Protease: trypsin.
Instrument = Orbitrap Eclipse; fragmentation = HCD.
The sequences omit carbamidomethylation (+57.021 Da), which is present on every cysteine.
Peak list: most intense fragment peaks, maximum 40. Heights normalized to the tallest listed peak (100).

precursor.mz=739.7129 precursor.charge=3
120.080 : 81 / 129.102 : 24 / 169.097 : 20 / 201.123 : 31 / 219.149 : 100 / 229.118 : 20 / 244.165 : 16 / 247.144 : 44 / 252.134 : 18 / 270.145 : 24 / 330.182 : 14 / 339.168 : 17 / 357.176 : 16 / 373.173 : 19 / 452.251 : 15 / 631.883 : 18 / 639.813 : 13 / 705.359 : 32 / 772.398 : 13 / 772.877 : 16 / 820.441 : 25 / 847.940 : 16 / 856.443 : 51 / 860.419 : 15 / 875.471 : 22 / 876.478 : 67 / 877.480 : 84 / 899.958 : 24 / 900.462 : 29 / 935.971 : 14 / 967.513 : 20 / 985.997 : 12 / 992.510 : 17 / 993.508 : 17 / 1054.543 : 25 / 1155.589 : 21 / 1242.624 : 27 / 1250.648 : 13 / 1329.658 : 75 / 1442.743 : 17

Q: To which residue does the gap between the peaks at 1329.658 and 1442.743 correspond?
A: Subtraction gives 113.085, which matches the residue mass of leucine or isoleucine (L/I) (113.084).

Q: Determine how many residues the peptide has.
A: 21 amino acid residues.

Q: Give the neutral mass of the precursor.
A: With 1.00728 as the proton mass, (m/z − 1.00728) × 3 = 2216.117 Da.

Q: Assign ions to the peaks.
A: 820.441 [y7] | 967.513 [y8 +F] | 1054.543 [y9 +S] | 1155.589 [y10 +T] | 1242.624 [y11 +S] | 1329.658 [y12 +S] | 1442.743 [y13 +I] | 772.398 [y14(2+) +T] | 856.443 [y16(2+) +PA] | 899.958 [y17(2+) +S] | 985.997 [y19(2+) +TA] | 247.144 [b2 +VF] | 129.102 [y1-H2O] | 330.182 [b3-H2O] | 219.149 [a2] | 169.097 [int. PA] | 201.123 [int. IS] | 252.134 [int. PAT-H2O] | 270.145 [int. PAT] | 357.176 [int. TASP] | 120.080 [immonium F] | 900.462 [y17(2+) 13C]

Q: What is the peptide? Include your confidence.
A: VFTASPATISSTSFSEDTLKK
Confidence in the match: 0.99

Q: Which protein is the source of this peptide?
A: Collagen alpha-1(XVII) chain (Col17a1, Q07563), residues 371 to 391.

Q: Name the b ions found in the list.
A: b2.

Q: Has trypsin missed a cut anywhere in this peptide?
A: Yes, 1: after K20.

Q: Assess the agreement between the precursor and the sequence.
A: Referenced to the computed m/z of 739.7144, the error is -2.0 ppm.